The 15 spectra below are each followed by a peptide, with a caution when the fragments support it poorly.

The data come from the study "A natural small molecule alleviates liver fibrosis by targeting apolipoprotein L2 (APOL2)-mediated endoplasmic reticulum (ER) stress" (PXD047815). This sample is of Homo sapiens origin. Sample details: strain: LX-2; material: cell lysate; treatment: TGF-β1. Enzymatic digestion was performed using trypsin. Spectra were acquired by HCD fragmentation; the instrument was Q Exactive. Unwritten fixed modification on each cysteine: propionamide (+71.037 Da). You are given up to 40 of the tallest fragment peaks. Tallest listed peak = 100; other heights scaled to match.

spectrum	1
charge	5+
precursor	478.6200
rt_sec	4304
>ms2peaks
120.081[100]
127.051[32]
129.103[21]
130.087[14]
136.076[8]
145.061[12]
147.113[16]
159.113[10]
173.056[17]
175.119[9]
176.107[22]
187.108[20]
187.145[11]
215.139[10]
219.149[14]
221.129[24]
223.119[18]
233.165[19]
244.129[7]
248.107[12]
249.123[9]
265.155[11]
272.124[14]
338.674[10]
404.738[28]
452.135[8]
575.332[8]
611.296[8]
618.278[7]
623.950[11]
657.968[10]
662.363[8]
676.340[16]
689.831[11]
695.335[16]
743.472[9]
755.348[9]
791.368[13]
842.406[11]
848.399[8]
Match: GDVFTCSVMHEALHN(deam)HYTQK (confidence 0.90)
Modified residues: deamidation on N15 | Precursor error: +0.4 ppm | Intensity explained: 56% | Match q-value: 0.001
Peak assignments:
- y1, 147.113
- y5, 676.340
- y5++, 338.674
- y6, 791.368
- y11++, 689.831
- y12++, 755.348
- y14++, 848.399
- y15+++, 623.950
- b2, 173.056
- b3, 272.124
- y1-H2O, 129.103
- y1-NH3, 130.087
- a2, 145.061
- a3, 244.129
- internal-SV-CO, 159.113
- internal-SV, 187.108
- internal-FT-CO, 221.129
- internal-FT, 249.123
- imm F, 120.081
- imm Y, 136.076

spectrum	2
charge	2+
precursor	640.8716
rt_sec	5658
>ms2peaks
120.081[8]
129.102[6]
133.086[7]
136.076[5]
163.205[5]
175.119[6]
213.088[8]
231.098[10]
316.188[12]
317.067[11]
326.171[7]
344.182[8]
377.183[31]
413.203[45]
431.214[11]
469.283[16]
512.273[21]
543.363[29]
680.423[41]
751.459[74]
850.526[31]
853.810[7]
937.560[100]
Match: (fo)-TTISVAHLLAAR (confidence 0.90)
Modified residues: formylation on the N-terminus | Precursor error: +3.0 ppm | Intensity explained: 84% | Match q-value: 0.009 | From protein: Protein FAM98A (FAM98A, Q8NCA5)
Peak assignments:
- y1, 175.119
- y5, 543.363
- y6, 680.423
- y7, 751.459
- y8, 850.526
- y9, 937.560
- y9++, 469.283
- b2, 231.098
- b3, 344.182
- b4, 431.214
- b2-H2O, 213.088
- b3-H2O, 326.171
- b4-H2O, 413.203
- b5-H2O, 512.273
- a3, 316.188

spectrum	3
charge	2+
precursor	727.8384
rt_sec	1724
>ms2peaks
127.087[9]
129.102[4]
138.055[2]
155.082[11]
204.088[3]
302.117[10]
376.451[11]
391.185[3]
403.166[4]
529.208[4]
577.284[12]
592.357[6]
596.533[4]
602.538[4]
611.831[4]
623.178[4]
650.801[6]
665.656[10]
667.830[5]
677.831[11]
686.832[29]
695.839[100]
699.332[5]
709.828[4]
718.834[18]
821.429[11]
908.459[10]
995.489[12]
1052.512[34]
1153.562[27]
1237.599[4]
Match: GPM(ox)TGSSGGDR(me2)GGFK (confidence 0.85)
Modified residues: oxidation on M3 and dimethylation on R11 | Precursor error: +0.2 ppm | Intensity explained: 74% | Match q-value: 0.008 | From protein: TATA-binding protein-associated factor 2N (TAF15, Q92804)
Peak assignments:
- y5, 592.357
- y8, 821.429
- y9, 908.459
- y10, 995.489
- y11, 1052.512
- y12, 1153.562
- y12++, 577.284
- y13++, 650.801
- y14++, 699.332
- b2, 155.082
- b3, 302.117
- b4, 403.166
- y1-H2O, 129.102
- b6-H2O, 529.208
- a2, 127.087
- parent-CH4SO++, 695.839
- parent-H2O++, 718.834

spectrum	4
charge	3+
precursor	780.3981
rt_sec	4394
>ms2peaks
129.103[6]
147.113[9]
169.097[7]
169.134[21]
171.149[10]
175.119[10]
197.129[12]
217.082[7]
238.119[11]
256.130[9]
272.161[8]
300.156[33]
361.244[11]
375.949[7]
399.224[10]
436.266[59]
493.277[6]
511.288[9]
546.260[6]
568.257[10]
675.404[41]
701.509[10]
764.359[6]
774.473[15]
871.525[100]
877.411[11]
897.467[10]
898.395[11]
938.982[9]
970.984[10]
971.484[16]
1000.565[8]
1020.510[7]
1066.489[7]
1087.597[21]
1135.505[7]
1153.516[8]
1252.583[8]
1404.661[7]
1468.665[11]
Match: unidentified

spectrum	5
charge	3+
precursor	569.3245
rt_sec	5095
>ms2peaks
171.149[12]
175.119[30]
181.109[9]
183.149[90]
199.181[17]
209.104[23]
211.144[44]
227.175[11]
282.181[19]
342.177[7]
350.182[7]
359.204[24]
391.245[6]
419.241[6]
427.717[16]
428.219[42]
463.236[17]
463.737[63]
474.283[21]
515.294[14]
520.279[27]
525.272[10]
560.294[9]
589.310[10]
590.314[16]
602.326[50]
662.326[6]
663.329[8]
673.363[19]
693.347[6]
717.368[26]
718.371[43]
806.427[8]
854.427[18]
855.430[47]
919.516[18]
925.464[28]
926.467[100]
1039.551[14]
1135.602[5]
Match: no reliable match

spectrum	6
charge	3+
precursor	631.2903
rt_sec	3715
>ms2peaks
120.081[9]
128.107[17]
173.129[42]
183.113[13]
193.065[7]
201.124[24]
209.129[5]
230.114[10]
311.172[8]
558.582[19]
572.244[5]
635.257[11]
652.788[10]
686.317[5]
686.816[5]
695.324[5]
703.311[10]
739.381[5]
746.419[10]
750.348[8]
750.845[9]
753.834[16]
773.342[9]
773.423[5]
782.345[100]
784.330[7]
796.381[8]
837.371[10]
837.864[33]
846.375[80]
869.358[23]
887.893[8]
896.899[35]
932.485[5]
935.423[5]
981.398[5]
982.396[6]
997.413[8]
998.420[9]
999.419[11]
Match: unknown

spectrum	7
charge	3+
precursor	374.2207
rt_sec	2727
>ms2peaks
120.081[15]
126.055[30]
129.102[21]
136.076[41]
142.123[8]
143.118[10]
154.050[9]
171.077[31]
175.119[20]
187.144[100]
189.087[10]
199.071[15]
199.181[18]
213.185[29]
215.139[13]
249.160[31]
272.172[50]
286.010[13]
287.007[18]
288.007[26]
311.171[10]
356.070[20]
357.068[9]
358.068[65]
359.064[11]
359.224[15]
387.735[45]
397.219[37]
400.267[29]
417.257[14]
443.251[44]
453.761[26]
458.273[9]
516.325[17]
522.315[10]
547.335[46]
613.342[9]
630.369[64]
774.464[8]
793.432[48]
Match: no confident match

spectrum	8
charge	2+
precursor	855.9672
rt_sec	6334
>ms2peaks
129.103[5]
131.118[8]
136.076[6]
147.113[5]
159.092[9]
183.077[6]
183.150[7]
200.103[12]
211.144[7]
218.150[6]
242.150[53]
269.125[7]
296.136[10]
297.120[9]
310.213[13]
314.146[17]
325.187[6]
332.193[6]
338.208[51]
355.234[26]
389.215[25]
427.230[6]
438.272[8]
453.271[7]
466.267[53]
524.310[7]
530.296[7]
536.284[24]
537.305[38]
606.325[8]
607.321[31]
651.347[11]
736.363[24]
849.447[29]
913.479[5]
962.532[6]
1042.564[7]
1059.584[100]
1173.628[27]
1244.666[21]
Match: unassigned

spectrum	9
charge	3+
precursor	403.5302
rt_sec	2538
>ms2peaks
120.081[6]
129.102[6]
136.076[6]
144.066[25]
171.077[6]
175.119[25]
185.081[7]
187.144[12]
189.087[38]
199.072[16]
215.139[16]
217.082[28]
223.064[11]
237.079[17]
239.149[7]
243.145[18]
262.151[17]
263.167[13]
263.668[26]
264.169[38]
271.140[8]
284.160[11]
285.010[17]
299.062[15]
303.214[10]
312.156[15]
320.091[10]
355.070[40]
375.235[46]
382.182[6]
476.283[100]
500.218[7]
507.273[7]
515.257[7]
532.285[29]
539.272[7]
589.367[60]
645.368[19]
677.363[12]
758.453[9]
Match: MN(deam)GM(ox)LLNDRK (confidence 0.70) / M(ox)N(deam)GMLLNDRK (confidence 0.15)
Peak assignments (best match):
- y2, 303.214
- y4, 532.285
- y5, 645.368
- y6, 758.453
- y9++, 539.272
- y1-H2O, 129.102
- y4-NH3, 515.257
- y9-CH4SO++, 507.273
- b5-CH4SO, 500.218

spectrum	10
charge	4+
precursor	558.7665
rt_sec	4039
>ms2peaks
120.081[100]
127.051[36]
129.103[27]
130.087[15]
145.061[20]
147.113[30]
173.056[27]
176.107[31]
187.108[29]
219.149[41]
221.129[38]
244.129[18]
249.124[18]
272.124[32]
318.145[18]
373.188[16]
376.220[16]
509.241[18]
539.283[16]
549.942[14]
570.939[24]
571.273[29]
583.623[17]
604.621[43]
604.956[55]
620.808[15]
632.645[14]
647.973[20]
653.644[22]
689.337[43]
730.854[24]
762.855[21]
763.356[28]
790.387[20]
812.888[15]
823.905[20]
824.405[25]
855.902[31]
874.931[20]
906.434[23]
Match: VFTCSVM(ox)HEALHNHYTQK (confidence 0.90)
Modified residues: oxidation on M7 | Precursor error: +5.2 ppm | Intensity explained: 49% | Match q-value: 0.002
Peak assignments:
- y1, 147.113
- y3, 376.220
- y4, 539.283
- y6, 790.387
- y10++, 620.808
- y11++, 689.337
- y12++, 762.855
- y14++, 855.902
- y14+++, 570.939
- y1-H2O, 129.103
- y1-NH3, 130.087
- y12-CH4SO++, 730.854
- y14-CH4SO++, 823.905
- a2, 219.149
- imm F, 120.081
- y14+++ iso1, 571.273
- y12++ iso1, 763.356
- y14-CH4SO++ iso1, 824.405

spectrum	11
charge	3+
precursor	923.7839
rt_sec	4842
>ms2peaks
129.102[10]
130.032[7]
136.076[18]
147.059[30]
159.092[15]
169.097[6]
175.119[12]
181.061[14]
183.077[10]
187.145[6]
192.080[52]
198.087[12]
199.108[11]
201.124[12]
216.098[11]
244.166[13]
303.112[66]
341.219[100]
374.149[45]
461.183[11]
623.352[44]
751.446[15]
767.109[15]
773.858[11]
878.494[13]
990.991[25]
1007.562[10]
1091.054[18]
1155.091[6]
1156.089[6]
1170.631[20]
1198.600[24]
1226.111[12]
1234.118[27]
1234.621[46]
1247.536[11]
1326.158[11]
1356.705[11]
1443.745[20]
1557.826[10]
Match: CQTSQSIDDYLSWYQQKPGQPPK as its M+1 isotope (confidence 0.90)
Modified residues: only the fixed ones | Intensity explained: 50% | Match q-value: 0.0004
Peak assignments:
- y2, 244.166
- y3, 341.219
- y6, 623.352
- y7, 751.446
- y9, 1007.562
- y10, 1170.631
- y11, 1356.705
- y12, 1443.745
- b2, 303.112
- y1-H2O, 129.102
- a1, 147.059
- internal-SQ-H2O, 198.087
- internal-SI, 201.124
- internal-SQ, 216.098
- imm Y, 136.076
- imm W, 159.092

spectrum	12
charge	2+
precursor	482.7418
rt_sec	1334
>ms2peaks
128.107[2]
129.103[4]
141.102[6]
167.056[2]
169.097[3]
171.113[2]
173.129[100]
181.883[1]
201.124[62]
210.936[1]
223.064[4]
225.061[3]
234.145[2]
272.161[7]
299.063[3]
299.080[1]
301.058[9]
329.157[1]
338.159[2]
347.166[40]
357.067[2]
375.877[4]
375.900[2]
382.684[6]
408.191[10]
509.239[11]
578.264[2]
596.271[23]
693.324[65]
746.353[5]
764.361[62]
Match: TVAPSTCSK (confidence 0.99)
Modified residues: only the fixed ones | Precursor error: -0.5 ppm | Intensity explained: 92% | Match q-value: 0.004
Peak assignments:
- y2, 234.145
- y3, 408.191
- y4, 509.239
- y5, 596.271
- y6, 693.324
- y6++, 347.166
- y7, 764.361
- y7++, 382.684
- b2, 201.124
- b3, 272.161
- y1-H2O, 129.103
- y5-H2O, 578.264
- y6-H2O++, 338.159
- y7-H2O, 746.353
- a2, 173.129
- internal-AP-CO, 141.102
- internal-AP, 169.097
- internal-VA, 171.113

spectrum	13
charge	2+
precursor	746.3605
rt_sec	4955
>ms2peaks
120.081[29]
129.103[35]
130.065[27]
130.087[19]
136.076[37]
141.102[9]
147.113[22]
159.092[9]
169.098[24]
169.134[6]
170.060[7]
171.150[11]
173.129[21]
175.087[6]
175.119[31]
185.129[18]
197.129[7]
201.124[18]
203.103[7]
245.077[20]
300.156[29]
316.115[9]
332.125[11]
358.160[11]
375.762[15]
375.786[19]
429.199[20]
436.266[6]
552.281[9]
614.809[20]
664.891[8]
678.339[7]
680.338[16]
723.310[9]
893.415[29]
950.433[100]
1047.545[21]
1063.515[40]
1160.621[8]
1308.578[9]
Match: LADELGGLW(diox)ENSR (confidence 0.85)
Modified residues: dioxidation on W9 | Precursor error: +4.2 ppm | Intensity explained: 40% | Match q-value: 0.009 | From protein: Speckle-type POZ protein (SPOP, O43791)
Peak assignments:
- y1, 175.119
- y5, 723.310
- y7, 893.415
- y8, 950.433
- y9, 1063.515
- b2, 185.129
- b3, 300.156
- b4, 429.199
- internal-ADE, 316.115
- internal-DEL, 358.160
- imm W, 159.092

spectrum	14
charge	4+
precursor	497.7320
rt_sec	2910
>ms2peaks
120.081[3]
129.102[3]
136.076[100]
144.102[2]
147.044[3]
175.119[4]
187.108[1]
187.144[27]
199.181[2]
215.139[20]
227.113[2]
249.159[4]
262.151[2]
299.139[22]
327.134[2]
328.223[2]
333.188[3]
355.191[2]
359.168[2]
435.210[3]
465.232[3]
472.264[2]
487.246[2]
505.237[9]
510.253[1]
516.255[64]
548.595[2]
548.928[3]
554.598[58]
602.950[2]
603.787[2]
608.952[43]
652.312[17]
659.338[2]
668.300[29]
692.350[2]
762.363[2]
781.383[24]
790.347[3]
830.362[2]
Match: YYDSRPGGYGYGYGR(me)SR (confidence 0.85)
Modified residues: methylation on R15 | Precursor error: +0.8 ppm | Intensity explained: 69% | From protein: RNA-binding protein 3 (RBM3, P98179)
Peak assignments:
- y1, 175.119
- y2, 262.151
- y6++, 355.191
- y8++, 465.232
- y11++, 603.787
- y12++, 652.312
- y12+++, 435.210
- y13+++, 487.246
- y14+++, 516.255
- y15+++, 554.598
- y16+++, 608.952
- b2, 327.134
- y4-NH3, 472.264
- y6-NH3, 692.350
- a2, 299.139
- internal-DSR, 359.168
- imm Y, 136.076

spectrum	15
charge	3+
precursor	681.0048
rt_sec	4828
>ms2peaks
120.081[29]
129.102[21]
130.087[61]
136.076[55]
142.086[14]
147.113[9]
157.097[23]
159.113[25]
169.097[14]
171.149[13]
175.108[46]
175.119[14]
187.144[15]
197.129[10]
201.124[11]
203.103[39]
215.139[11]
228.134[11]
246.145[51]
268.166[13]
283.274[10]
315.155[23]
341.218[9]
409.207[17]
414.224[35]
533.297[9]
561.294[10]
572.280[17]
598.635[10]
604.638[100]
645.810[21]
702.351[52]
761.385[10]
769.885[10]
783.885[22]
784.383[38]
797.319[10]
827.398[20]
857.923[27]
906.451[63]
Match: no confident match